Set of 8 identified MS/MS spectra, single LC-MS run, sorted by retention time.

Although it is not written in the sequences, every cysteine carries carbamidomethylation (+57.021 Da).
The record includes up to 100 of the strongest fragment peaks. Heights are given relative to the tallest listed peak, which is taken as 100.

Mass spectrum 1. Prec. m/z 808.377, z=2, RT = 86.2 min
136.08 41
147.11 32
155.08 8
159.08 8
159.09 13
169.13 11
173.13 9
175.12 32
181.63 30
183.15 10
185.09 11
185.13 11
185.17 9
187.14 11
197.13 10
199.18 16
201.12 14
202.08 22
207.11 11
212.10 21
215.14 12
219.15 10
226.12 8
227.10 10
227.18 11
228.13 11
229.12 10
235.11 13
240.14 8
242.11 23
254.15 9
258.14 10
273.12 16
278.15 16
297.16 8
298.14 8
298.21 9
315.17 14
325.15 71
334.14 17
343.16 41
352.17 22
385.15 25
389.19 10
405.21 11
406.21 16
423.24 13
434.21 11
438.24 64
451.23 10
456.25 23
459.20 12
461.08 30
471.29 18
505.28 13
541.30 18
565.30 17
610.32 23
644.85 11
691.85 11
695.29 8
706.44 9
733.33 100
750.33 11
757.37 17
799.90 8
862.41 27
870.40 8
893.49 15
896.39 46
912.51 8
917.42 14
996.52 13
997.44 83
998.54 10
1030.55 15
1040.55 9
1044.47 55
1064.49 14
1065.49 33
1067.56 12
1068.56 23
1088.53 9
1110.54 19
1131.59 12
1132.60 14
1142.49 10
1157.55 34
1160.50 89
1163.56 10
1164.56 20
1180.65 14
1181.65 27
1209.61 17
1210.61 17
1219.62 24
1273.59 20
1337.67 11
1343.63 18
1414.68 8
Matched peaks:
y(1) +R: 175.12
y(3) +ET: 405.21
y(6) +SEE: 750.33
y(8) +FF: 1044.47
y(9) +I: 1157.55
y(10) +W: 1343.63
y(11) +A: 1414.68
b(2) +NS: 202.08
b(3) +A: 273.12
b(4) +W: 459.20
b(9)-H2O: 1064.49
imm W: 159.09
Leading candidate: NSAWIFFSEEETR (90%)
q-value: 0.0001

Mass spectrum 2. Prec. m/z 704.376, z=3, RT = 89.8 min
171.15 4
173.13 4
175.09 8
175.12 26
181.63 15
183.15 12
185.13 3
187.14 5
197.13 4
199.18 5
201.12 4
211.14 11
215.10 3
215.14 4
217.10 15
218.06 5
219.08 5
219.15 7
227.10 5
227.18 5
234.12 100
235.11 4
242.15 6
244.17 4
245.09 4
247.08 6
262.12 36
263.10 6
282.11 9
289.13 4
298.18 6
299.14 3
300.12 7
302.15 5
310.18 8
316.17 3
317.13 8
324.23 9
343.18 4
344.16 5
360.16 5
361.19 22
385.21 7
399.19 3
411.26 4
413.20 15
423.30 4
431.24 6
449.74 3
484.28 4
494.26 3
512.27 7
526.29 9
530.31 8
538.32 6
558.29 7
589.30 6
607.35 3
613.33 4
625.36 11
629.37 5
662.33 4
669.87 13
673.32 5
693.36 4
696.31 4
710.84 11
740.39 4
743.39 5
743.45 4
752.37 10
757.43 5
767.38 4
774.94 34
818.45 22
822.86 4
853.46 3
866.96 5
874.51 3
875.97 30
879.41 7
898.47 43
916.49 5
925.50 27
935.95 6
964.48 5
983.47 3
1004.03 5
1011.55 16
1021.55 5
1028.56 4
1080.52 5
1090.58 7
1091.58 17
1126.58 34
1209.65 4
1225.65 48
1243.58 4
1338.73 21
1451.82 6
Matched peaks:
y(2) +YK: 310.18
y(4) +TF: 558.29
y(5) +D: 673.32
y(7) +PK: 898.47
y(7)(2+): 449.74
y(8) +I: 1011.55
y(9) +D: 1126.58
y(10) +V: 1225.65
y(10)(2+): 613.33
y(11) +I: 1338.73
y(11)(2+): 669.87
y(12) +I: 1451.82
y(13)(2+) +P: 774.94
y(14)(2+) +S: 818.45
y(15)(2+) +D: 875.97
y(16)(2+) +V: 925.50
b(2) +NF: 262.12
b(3) +V: 361.19
y(15)-H2O(2+): 866.96
b(2)-NH3: 245.09
b(3)-H2O: 343.18
b(3)-NH3: 344.16
a(2): 234.12
internal-PI-CO: 183.15
internal-II-CO: 199.18
internal-PI: 211.14
internal-VD: 215.10
internal-II: 227.18
internal-DSP-H2O: 282.11
internal-SPI: 298.18
internal-DSP: 300.12
internal-PII: 324.23
internal-VDSP: 399.19
internal-SPII: 411.26
internal-DSPI: 413.20
internal-PIIV: 423.30
internal-PIIVD: 538.32
internal-PKDTF: 589.30
internal-PKDTFY: 752.37
Leading candidate: NFVDSPIIVDIPKDTFYK (99%)
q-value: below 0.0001

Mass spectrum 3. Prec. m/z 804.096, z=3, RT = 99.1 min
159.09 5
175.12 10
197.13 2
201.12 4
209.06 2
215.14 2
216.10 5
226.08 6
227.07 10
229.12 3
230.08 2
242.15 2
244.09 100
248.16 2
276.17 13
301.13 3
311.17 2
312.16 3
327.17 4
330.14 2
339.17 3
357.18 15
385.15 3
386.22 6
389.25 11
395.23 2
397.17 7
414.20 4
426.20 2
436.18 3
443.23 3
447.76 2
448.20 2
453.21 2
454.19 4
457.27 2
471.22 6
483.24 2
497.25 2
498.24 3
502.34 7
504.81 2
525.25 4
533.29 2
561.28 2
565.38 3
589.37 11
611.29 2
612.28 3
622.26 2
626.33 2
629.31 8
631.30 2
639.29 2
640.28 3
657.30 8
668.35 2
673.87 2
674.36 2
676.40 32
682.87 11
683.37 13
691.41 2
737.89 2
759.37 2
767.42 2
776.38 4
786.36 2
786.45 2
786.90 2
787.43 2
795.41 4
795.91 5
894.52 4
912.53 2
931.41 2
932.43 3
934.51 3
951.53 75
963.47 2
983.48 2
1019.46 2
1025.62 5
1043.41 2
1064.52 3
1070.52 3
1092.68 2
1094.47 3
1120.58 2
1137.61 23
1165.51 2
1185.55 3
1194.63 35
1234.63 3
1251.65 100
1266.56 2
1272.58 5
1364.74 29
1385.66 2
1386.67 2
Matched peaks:
y(2) +TK: 248.16
y(3) +F: 395.23
y(5) +CL: 668.35
y(6) +V: 767.42
y(8) +SE: 983.48
y(9) +S: 1070.52
y(10) +D: 1185.55
y(11) +S: 1272.58
y(12) +L: 1385.66
b(5): 565.38
b(8) +PYS: 912.53
b(9) +I: 1025.62
b(8)-H2O: 894.52
b(8)-H2O(2+): 447.76
y(12) isotope: 1386.67
Leading candidate: VRVPLPYSILSDSSEVCLFTK (90%)
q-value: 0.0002
Looks chimeric with: DQLGGWFQSSLLTR, charge 2, m/z 804.41; its peaks: y(1) 175.12, b(2) 244.09, y(2) 276.17, b(3) 357.18, y(3) 389.25, b(4) 414.20, b(5) 471.22, y(4) 502.34, y(5) 589.37, b(6) 657.30, y(6) 676.40, b(8) 932.43, y(8) 951.53, b(9) 1019.46, y(9) 1137.61, y(10) 1194.63, y(11) 1251.65, y(12) 1364.74

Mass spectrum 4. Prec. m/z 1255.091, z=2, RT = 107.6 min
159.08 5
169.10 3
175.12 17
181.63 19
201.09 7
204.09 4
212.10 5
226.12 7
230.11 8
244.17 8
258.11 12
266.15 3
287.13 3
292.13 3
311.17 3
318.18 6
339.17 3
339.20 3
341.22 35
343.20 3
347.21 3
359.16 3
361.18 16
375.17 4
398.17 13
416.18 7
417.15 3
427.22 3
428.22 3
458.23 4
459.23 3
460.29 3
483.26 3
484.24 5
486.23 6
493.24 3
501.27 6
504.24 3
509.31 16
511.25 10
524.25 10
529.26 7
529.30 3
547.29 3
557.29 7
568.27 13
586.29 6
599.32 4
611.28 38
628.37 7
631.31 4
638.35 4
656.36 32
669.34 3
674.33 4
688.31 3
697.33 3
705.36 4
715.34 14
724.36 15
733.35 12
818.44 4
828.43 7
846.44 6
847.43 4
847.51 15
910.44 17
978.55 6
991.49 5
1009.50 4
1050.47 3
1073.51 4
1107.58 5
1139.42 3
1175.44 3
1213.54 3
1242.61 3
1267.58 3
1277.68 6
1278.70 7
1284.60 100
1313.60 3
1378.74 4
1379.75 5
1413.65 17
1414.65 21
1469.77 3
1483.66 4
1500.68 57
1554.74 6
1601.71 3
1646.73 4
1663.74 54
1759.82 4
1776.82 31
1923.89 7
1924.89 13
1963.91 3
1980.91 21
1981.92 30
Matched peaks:
y(1) +R: 175.12
y(3) +GE: 361.18
y(4) +Y: 524.25
y(5) +S: 611.28
y(6) +I: 724.36
y(7) +W: 910.44
y(8) +Y: 1073.51
y(10) +PN: 1284.60
y(11) +E: 1413.65
y(12) +S: 1500.68
y(13) +Y: 1663.74
y(14) +L: 1776.82
y(15) +F: 1923.89
y(16) +G: 1980.91
b(2) +SA: 159.08
b(3) +A: 230.11
b(4) +E: 359.16
b(5) +G: 416.18
b(6) +L: 529.26
b(7) +G: 586.29
b(8) +F: 733.35
b(9) +L: 846.44
b(10) +Y: 1009.50
y(2)-NH3: 287.13
y(10)-NH3: 1267.58
y(12)-NH3: 1483.66
y(13)-NH3: 1646.73
b(3)-H2O: 212.10
b(5)-H2O: 398.17
b(6)-H2O: 511.25
b(7)-H2O: 568.27
b(8)-H2O: 715.34
b(9)-H2O: 828.43
b(10)-H2O: 991.49
a(6): 501.27
a(8): 705.36
a(9): 818.44
internal-AE: 201.09
internal-AEG: 258.11
internal-LGF: 318.18
internal-PNY: 375.17
internal-PNYWI: 674.33
y(11) isotope: 1414.65
y(15) isotope: 1924.89
y(16) isotope: 1981.92
Leading candidate: SAAEGLGFLYSEPNYWISYGER (99%)
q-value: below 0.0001

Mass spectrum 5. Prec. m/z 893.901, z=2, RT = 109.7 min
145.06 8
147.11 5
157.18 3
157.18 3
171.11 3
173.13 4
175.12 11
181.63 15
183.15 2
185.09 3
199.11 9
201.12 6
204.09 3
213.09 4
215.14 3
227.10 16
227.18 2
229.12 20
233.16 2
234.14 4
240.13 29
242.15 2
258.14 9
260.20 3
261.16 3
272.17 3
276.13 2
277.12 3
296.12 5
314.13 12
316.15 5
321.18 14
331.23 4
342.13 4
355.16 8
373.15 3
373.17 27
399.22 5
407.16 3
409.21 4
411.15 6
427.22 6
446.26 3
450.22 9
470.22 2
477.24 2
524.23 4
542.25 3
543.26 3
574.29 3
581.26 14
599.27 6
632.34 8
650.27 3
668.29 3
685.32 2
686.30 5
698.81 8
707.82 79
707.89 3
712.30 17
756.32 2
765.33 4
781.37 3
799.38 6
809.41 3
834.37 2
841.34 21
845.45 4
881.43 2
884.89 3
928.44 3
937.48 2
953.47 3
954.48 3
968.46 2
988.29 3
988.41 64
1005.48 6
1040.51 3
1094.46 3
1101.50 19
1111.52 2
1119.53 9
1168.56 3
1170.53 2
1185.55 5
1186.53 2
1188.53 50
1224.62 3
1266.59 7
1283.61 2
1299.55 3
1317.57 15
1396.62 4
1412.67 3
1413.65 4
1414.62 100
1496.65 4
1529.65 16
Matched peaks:
y(1) +K: 147.11
y(2) +S: 234.14
y(3) +S: 321.18
y(4) +E: 450.22
y(5) +M: 581.26
y(6) +M: 712.30
y(7) +E: 841.34
y(8) +F: 988.41
y(9) +I: 1101.50
y(10) +S: 1188.53
y(11) +E: 1317.57
y(12) +P: 1414.62
y(12)(2+): 707.82
y(13) +D: 1529.65
y(13)(2+): 765.33
b(2) +GS: 145.06
b(3) +L: 258.14
b(4) +D: 373.17
b(5) +P: 470.22
b(6) +E: 599.27
b(7) +S: 686.30
b(8) +I: 799.38
y(9)-H2O(2+): 542.25
y(12)-H2O: 1396.62
y(12)-H2O(2+): 698.81
y(13)-H2O(2+): 756.32
b(3)-H2O: 240.13
b(4)-H2O: 355.16
b(7)-H2O: 668.29
b(8)-H2O: 781.37
b(9)-H2O: 928.44
parent-H2O(2+): 884.89
internal-SL-CO: 173.13
internal-DP-CO: 185.09
internal-PE-CO: 199.11
internal-SL: 201.12
internal-DP: 213.09
internal-PE: 227.10
internal-LD: 229.12
internal-IF-CO: 233.16
internal-IF: 261.16
internal-FE: 277.12
internal-PES-H2O: 296.12
internal-PES: 314.13
internal-SLD: 316.15
internal-DPE: 342.13
internal-PESI: 427.22
internal-ESIF: 477.24
internal-PESIF: 574.29
Leading candidate: GSLDPESIFEMMESSK (99%)
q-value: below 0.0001

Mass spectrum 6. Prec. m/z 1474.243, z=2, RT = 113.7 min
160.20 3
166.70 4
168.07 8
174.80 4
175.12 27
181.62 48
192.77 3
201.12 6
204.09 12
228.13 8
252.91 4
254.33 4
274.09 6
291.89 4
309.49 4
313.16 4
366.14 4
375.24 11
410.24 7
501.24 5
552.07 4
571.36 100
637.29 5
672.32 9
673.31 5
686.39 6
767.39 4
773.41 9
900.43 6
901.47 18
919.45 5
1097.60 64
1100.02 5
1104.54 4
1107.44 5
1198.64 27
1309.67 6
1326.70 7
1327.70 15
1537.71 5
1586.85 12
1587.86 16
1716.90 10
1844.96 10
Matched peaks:
y(1) +R: 175.12
y(3) +TV: 375.24
y(5) +PV: 571.36
y(6) +D: 686.39
y(7) +S: 773.41
y(9) +GA: 901.47
y(11) +PV: 1097.60
y(12) +T: 1198.64
y(13) +Q: 1326.70
y(15) +LF: 1586.85
b(2) +VQ: 228.13
b(6): 672.32
b(8) +LD: 900.43
y(13)-NH3: 1309.67
b(4)-H2O: 410.24
b(7)-H2O: 767.39
internal-SL: 201.12
y(15) isotope: 1587.86
Leading candidate: VQSLEDLDGFQELFQTPVGASDPVTVR (99%)
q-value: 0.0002

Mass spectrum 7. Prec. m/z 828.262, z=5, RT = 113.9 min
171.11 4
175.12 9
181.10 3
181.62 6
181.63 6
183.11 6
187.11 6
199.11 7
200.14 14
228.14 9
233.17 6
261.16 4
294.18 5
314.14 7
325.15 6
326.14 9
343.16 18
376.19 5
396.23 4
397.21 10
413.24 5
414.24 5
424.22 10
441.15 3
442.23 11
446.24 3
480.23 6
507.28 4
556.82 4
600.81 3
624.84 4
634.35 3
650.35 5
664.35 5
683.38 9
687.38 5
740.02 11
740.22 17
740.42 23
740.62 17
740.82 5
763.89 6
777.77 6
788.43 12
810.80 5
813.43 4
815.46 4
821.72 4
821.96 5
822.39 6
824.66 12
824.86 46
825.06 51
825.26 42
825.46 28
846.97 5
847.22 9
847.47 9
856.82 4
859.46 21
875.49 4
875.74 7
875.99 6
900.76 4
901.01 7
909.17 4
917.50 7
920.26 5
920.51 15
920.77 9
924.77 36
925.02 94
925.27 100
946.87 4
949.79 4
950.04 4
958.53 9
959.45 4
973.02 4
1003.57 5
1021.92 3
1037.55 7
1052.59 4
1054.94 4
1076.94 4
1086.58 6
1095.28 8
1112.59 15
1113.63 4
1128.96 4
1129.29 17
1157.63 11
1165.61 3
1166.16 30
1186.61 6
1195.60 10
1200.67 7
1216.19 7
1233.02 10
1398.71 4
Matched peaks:
y(5): 507.28
y(8) +AED: 822.39
y(9) +H: 959.45
y(9)(2+): 480.23
y(22)(2+): 1166.16
y(22)(3+): 777.77
y(23)(3+) +V: 810.80
y(26)(3+) +ASH: 909.17
y(27)(3+) +L: 946.87
y(29)(3+) +GI: 1003.57
y(30)(3+) +F: 1052.59
y(32)(3+) +GA: 1095.28
y(33)(3+) +T: 1128.96
b(2) +QV: 228.14
b(3) +D: 343.16
b(4) +V: 442.23
b(12): 1186.61
y(22)-NH3(2+): 1157.63
b(3)-H2O: 325.15
b(3)-NH3: 326.14
b(4)-H2O: 424.22
a(2): 200.14
a(4): 414.24
parent-H2O(5+): 824.66
parent-NH3(5+): 824.86
internal-PTLT: 413.24
parent-NH3(5+) isotope: 825.06
parent-NH3(5+) 2nd isotope: 825.26
parent-NH3(5+) 3rd isotope: 825.46
Leading candidate: QVDVPTLTGAFGILASHVPTLQVLRPGLVVVHAEDGTTTK (90%)
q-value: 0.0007

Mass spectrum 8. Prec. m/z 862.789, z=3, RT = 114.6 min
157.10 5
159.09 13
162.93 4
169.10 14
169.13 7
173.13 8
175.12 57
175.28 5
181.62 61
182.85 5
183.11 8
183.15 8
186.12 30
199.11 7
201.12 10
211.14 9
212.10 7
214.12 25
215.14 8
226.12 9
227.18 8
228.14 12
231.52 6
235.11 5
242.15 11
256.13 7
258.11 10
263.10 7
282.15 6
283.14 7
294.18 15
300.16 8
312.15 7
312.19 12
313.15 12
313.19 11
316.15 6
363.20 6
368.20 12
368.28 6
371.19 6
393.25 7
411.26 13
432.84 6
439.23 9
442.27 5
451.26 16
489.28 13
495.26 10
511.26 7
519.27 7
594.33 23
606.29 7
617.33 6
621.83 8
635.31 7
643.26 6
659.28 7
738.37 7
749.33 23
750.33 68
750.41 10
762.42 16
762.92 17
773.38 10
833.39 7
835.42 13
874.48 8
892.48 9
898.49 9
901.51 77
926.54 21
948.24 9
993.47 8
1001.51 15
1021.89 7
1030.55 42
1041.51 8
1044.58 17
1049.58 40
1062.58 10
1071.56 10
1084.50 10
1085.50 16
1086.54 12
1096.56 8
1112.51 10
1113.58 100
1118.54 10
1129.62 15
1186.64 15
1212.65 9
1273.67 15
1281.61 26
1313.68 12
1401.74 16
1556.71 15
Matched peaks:
y(1) +R: 175.12
y(4) +SNI: 489.28
y(8): 901.51
y(8)(2+): 451.26
y(9) +E: 1030.55
y(10) +V: 1129.62
y(11) +G: 1186.64
y(12) +S: 1273.67
y(14) +GA: 1401.74
b(2) +NV: 214.12
b(3) +V: 313.19
b(7): 773.38
b(10) +LEA: 1086.54
b(13) +VGA: 1313.68
y(18)-H2O(2+): 898.49
b(5)-H2O: 511.26
a(2): 186.12
internal-AVG: 228.14
internal-EAV-H2O: 282.15
internal-EAV: 300.16
internal-VSE: 316.15
Leading candidate: NVVSEIMLEAVGASGVEPTTLSNIR (99%)
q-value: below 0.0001

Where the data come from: The sample under study is from Cricetulus griseus. Recorded for this sample: strain: CHO-K1GS (non-antibody producing); material: cell pellet; medium: CD FortiCHO with 4 mM L-glutamine; treatment: cycloheximide before harvest; dose: 100 µg/ml for 5 min; time: 96 h (exponential phase). The digestion used trypsin. The instrument was Orbitrap Eclipse, and the fragmentation method was HCD.